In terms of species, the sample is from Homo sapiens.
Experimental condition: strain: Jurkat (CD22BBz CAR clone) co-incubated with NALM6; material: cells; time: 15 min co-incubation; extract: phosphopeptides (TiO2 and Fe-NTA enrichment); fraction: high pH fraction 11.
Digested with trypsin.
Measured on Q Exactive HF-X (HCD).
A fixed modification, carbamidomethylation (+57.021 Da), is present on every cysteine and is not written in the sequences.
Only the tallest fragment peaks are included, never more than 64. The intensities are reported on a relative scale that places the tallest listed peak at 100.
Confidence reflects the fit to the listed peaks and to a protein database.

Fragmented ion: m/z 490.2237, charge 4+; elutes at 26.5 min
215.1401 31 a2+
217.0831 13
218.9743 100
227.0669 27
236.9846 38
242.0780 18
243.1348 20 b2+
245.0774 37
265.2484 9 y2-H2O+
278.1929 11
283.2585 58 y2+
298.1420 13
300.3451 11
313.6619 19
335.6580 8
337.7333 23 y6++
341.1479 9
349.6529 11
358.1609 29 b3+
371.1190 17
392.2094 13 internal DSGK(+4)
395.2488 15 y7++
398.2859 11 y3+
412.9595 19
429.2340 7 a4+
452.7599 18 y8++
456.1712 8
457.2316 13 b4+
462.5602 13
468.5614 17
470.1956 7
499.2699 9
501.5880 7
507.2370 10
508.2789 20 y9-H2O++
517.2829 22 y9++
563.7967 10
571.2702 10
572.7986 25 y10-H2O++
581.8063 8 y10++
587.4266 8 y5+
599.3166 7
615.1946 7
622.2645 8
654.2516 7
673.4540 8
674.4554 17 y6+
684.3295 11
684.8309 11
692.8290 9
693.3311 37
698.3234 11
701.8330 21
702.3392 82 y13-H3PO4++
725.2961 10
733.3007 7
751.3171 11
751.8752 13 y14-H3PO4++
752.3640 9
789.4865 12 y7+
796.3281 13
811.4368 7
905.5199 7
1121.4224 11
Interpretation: IEDVGS(ph)DEEDDSGK(+4)DK(+4)K(+4) (99%)
Modifications: phosphorylation on S6, a SILAC label on K14, a SILAC label on K16 and a SILAC label on K17; Calculated mass: 1956.8591 Da; Error: +3.4 ppm; Share of listed intensity explained: 41%; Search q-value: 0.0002; Measured neutral mass: 1956.866 Da